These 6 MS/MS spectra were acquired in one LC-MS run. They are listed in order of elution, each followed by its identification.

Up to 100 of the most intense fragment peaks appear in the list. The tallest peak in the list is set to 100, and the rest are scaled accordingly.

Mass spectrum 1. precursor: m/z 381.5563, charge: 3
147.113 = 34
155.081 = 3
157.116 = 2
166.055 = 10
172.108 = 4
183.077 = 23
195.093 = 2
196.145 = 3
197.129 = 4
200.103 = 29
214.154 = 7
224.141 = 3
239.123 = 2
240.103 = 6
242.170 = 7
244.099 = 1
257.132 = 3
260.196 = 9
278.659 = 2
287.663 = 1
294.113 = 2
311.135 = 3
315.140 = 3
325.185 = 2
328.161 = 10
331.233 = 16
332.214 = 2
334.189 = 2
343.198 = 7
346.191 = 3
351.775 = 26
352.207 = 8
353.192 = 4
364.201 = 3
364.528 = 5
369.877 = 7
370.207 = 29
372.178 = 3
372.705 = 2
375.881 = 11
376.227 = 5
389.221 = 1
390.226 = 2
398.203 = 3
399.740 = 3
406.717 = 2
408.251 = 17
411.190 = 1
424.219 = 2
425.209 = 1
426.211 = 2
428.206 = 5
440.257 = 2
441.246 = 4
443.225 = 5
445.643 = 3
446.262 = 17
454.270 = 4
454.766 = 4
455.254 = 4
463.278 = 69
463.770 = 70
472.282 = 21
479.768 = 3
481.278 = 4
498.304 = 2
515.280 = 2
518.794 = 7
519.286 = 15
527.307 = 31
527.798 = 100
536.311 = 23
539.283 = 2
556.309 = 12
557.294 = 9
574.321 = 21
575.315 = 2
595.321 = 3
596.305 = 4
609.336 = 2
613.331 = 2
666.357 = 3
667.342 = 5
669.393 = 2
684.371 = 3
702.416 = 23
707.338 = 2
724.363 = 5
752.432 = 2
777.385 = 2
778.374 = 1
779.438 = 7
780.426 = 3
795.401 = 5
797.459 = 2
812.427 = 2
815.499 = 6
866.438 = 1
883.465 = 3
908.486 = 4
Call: AQQIKQDAIK
Confidence: 99%
Close rivals: none found
Assignments: {"y9-17(2+)": 527.798, "y8-17(2+)": 463.770, "y8-18(2+)": 463.278, "y1": 147.113, "y9-18(2+)": 527.307, "int QQI": 370.207, "b2": 200.103, "b2-17": 183.077, "y6": 702.416, "y9(2+)": 536.311, "y8(2+)": 472.282, "y5": 574.321, "y4": 446.262, "y7(2+)": 408.251, "y3": 331.233, "y5-18": 556.309, "precursor-17(3+)": 375.881, "b3": 328.161, "y5-17": 557.294, "y2": 260.196, "y6-17(2+)": 343.198, "y7": 815.499, "b7-17": 795.401, "int KQDA": 443.225, "b4": 441.246, "a2": 172.108, "b8": 883.465, "b3-17": 311.135, "y7-17(2+)": 399.740, "b7-17(2+)": 398.203, "int QQIK": 498.304, "b7(2+)": 406.717, "y5-18(2+)": 278.659, "b7": 812.427, "b4-17": 424.219, "y5(2+)": 287.663, "b8-17": 866.438}

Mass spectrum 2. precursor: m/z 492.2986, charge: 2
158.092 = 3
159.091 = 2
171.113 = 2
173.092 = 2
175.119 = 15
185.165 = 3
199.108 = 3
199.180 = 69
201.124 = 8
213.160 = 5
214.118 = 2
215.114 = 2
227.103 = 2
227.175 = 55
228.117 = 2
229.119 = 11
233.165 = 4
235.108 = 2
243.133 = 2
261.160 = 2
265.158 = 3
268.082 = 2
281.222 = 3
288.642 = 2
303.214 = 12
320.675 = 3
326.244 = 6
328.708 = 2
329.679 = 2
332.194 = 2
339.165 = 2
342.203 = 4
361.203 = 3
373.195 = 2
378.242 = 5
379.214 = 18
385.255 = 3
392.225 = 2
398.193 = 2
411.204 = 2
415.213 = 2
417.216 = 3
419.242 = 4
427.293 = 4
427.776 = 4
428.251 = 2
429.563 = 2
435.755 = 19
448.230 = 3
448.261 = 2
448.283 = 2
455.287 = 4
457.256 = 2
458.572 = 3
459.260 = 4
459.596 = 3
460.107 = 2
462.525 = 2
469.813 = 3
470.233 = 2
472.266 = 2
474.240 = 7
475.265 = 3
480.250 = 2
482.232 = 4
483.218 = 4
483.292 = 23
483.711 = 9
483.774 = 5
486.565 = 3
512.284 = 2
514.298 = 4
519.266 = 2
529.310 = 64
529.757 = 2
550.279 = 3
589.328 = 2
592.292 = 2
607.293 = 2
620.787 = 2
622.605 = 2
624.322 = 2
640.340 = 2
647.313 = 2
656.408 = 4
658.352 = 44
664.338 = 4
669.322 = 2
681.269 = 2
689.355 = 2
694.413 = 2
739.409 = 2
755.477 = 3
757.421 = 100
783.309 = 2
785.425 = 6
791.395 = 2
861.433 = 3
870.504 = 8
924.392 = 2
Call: LLVEPEKR
Confidence: 99%
Close rivals: none found
Assignments: {"y6": 757.421, "a2": 199.180, "y4": 529.310, "b2": 227.175, "y5": 658.352, "precursor-18(2+)": 483.292, "y7(2+)": 435.755, "y6(2+)": 379.214, "y1": 175.119, "y2": 303.214, "int VE": 229.119, "int VE-28": 201.124, "y7": 870.504, "b3": 326.244, "int LV": 213.160, "int LVE": 342.203, "b4": 455.287, "a4": 427.293, "y5-18(2+)": 320.675, "y4(2+)": 265.158, "y1-17": 158.092, "int EP-28": 199.108, "int LV-28": 185.165, "int EP": 227.103, "y6-18": 739.409, "y5-18": 640.340, "y5(2+)": 329.679, "y4-17": 512.284}

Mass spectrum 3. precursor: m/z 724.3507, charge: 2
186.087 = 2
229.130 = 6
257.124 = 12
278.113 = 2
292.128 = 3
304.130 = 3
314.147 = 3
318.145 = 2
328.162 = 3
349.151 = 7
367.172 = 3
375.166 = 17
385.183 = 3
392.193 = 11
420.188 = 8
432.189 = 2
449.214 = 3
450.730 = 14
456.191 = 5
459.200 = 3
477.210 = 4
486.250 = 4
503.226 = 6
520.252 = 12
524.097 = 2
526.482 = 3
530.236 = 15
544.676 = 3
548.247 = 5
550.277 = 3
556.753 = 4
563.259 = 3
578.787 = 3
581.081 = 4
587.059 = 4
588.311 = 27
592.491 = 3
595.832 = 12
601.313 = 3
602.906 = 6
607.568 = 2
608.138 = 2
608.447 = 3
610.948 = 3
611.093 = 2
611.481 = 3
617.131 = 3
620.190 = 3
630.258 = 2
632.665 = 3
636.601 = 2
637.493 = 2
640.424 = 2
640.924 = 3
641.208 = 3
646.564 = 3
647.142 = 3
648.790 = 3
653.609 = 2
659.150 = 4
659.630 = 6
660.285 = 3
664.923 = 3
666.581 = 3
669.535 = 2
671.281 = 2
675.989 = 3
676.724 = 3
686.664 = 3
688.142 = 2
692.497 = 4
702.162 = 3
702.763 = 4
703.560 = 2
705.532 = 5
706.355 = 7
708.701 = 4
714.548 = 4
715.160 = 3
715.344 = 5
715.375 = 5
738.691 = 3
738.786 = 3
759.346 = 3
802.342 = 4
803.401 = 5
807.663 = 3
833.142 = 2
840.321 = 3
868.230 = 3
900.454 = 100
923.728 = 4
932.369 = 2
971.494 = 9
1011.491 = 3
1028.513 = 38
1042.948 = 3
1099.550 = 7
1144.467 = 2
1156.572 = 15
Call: GAYGAGAPSQPAGTSR
Confidence: 90%
Close rivals: none found
Assignments: {"y9": 900.454, "y11": 1028.513, "y6": 588.311, "b7-18": 530.236, "y13": 1156.572, "y9(2+)": 450.730, "int GAGA": 257.124, "a7": 520.252, "a5": 392.193, "y10": 971.494, "b5": 420.188, "b4": 349.151, "y12": 1099.550, "b7": 548.247, "y8": 803.401, "precursor-18(2+)": 715.344, "b6": 477.210, "y10(2+)": 486.250, "y11-17": 1011.491, "a6": 449.214, "b3": 292.128, "y12(2+)": 550.277, "y13(2+)": 578.787, "b6-18": 459.200, "int GAG": 186.087}

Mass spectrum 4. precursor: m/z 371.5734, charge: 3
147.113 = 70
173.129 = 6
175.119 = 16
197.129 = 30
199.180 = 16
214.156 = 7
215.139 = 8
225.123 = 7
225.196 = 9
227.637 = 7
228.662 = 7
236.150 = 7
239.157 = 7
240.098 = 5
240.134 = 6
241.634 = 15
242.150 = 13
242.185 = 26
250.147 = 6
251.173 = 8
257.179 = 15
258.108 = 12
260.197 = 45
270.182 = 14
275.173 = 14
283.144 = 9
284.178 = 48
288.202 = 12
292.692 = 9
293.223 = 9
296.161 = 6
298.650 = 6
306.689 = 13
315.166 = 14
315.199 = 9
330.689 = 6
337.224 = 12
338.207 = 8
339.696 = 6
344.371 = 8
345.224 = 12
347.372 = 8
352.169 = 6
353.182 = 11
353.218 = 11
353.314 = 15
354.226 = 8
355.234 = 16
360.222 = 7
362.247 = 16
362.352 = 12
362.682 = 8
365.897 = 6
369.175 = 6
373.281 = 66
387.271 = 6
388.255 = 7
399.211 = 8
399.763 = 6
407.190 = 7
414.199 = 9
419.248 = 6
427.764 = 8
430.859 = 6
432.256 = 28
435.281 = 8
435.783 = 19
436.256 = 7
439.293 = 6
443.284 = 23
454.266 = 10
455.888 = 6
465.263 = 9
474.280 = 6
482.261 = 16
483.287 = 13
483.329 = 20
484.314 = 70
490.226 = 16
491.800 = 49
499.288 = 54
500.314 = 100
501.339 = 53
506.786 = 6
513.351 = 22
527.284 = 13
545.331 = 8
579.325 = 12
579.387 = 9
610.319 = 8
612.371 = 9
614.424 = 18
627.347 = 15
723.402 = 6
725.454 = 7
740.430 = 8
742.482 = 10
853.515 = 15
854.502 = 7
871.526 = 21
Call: LKEQLQLLK
Confidence: 99%
Close rivals: none found
Assignments: {"y8(2+)": 500.314, "y1": 147.113, "y4-17": 484.314, "y3": 373.281, "b4": 499.288, "y4": 501.339, "y8-17(2+)": 491.800, "y2": 260.197, "b2": 242.185, "y7": 871.526, "y4-18": 483.329, "y5": 614.424, "b4-17": 482.261, "int LQL": 355.234, "b4-17(2+)": 241.634, "b7": 853.515, "int QL": 242.150, "b5(2+)": 306.689, "int EQ": 258.108, "b3-18": 353.218, "y6": 742.482, "b5": 612.371, "y4(2+)": 251.173, "b6": 740.430, "y6-17": 725.454, "y7-17": 854.502, "int QL-28": 214.156, "precursor-17(3+)": 365.897, "b4(2+)": 250.147, "b6-17": 723.402, "int EQ-18": 240.098}

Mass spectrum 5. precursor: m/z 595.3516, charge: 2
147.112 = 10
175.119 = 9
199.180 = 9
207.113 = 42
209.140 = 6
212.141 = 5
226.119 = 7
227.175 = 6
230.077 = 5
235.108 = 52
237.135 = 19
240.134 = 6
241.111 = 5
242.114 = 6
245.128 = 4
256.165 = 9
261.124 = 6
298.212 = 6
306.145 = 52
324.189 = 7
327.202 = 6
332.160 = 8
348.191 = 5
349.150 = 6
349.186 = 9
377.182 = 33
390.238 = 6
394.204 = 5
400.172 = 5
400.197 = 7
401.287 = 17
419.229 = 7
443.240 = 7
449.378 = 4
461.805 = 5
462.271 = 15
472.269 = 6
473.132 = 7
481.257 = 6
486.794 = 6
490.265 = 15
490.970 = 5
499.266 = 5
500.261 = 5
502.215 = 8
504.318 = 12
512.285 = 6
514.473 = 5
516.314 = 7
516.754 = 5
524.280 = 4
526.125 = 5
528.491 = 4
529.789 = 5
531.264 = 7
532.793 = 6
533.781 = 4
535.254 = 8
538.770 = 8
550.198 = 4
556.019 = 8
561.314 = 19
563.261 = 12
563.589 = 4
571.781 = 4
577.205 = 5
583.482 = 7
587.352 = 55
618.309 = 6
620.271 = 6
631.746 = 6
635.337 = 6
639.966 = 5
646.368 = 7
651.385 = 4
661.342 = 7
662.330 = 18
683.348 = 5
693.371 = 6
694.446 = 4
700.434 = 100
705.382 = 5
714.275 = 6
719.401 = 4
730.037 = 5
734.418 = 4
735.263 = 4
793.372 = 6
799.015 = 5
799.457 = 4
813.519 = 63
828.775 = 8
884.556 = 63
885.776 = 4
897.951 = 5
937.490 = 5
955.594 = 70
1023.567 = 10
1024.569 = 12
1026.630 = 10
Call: YAAAILADLLR
Confidence: 99%
Close rivals: none found
Assignments: {"y6": 700.434, "y9": 955.594, "y7": 813.519, "y8": 884.556, "y5": 587.352, "b3": 306.145, "b2": 235.108, "a2": 207.113, "b4": 377.182, "y3": 401.287, "b5": 490.265, "a5": 462.271, "y10": 1026.630, "y1": 175.119, "int IL-28": 199.180, "a4": 349.186, "int AAI": 256.165, "y4": 516.314, "int IL": 227.175, "int AIL": 298.212, "int AAAI": 327.202}

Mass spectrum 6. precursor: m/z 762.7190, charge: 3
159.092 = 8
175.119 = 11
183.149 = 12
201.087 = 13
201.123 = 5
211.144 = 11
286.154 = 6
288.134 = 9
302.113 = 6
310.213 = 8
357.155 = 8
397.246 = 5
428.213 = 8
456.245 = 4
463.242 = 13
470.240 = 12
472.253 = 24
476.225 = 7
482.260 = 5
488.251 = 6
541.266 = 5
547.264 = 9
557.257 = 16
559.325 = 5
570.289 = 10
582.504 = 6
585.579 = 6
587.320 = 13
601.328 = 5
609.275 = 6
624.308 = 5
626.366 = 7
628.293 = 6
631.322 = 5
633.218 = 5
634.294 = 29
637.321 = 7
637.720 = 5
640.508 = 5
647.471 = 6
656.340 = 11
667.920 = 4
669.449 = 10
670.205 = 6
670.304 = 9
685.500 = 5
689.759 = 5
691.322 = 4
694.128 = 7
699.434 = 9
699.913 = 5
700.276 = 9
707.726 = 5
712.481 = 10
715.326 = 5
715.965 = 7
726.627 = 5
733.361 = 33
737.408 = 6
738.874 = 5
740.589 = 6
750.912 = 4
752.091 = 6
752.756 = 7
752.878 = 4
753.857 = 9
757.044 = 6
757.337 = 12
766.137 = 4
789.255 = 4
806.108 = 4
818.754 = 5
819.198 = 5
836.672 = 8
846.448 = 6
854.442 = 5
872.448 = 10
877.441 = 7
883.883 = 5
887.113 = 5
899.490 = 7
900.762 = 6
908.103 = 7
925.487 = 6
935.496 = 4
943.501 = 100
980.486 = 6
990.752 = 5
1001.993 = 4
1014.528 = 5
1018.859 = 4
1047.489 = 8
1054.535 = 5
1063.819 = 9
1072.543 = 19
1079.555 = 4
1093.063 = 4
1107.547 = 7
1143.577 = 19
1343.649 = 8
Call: WTSLVSPTAAEAEPLVSAWDR
Confidence: 99%
Close rivals: none found
Assignments: {"y6": 733.361, "y5": 634.294, "y8(2+)": 472.253, "y9": 1072.543, "b11": 1143.577, "b5": 587.320, "int AE": 201.087, "int PL-28": 183.149, "b4-18": 470.240, "int PL": 211.144, "y1": 175.119, "b6-18": 656.340, "b8": 872.448, "b2": 288.134, "y4": 547.264, "imm(W)": 159.092, "b3-18": 357.155, "b13": 1343.649, "int PLV": 310.213, "y3": 476.225, "precursor-17(3+)": 757.044, "y7": 846.448, "b9-18": 925.487, "b4": 488.251, "int WD": 302.113, "int LVSP": 397.246, "a5": 559.325, "b8-18": 854.442, "int SL": 201.123, "y9-18": 1054.535, "b10": 1014.528, "int PTAAEA": 541.266}

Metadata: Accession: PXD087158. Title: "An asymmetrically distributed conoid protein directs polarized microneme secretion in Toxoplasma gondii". This one is from Toxoplasma gondii ME49. Biotinylated proteins enriched on streptavidin magnetic beads, separated by SDS-PAGE, in-gel reduced, alkylated and trypsin-digested; peptides analysed by LC-MS/MS on Orbitrap Astral and Orbitrap Eclipse. Recorded for this sample: extract: streptavidin enrichment of biotinylated proteins, in-gel tryptic digest. Proteolysis: trypsin.